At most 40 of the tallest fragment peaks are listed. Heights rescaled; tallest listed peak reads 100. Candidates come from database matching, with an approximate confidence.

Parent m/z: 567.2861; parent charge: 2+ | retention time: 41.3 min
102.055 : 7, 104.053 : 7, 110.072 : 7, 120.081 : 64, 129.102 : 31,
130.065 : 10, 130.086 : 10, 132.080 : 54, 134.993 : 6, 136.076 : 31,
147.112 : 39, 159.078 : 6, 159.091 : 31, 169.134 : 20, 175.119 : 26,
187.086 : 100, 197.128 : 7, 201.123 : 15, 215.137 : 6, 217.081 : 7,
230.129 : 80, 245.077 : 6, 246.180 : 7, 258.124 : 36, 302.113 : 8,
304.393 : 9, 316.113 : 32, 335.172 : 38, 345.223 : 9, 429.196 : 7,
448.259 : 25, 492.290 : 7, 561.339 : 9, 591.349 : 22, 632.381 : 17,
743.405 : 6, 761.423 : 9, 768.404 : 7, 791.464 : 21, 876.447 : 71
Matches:
#1 AWDEALLGMK (high, 99%)
PTMs: none | Elemental formula: C51H80N12O15S | Precursor mass error: -0.9 ppm | Share of listed intensity explained: 52% | Cleavages seen: 7 of 9 | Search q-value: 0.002 | Residues the ladder does not order: A1-W2, G8-M9
Fragment ions: 102.055 -> E immonium, 104.053 -> M immonium, 129.102 -> y1-H2O, 130.086 -> y1-NH3, 147.112 -> y1, 159.091 -> W immonium, 217.081 -> internal DE-CO, 230.129 -> a2, 245.077 -> internal DE, 258.124 -> b2, 302.113 -> internal WD, 316.113 -> internal DEA, 335.172 -> y3, 429.196 -> internal DEAL, 448.259 -> y4, 561.339 -> y5, 632.381 -> y6, 743.405 -> y7-H2O, 761.423 -> y7, 876.447 -> y8

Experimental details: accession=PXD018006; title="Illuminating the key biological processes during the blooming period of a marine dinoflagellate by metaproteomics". The biological source of the sample is Prorocentrum donghaiense. Metaproteomic comparison of field-collected cells of the bloom-forming marine dinoflagellate Prorocentrum donghaiense at non-bloom, mid-bloom and late-bloom stages, asking how high biomass growth is sustained under low CO2 and inorganic nutrients. The deposited runs appear to be high-pH fractions of peptide samples. Trypsin digestion, Strata-X C18 desalting, high-pH reversed-phase fractionation into 10 fractions, each analysed twice by nano-LC-MS/MS on a Q Exactive HF, data-dependent top-30 acquisition, label-free. The sample: material: cells (field phytoplankton); setting: coastal sea, dinoflagellate bloom area; extract: tryptic peptides, high-pH reversed-phase fraction. Digestion of the proteins employed trypsin. Instrument: Q Exactive HF, HCD.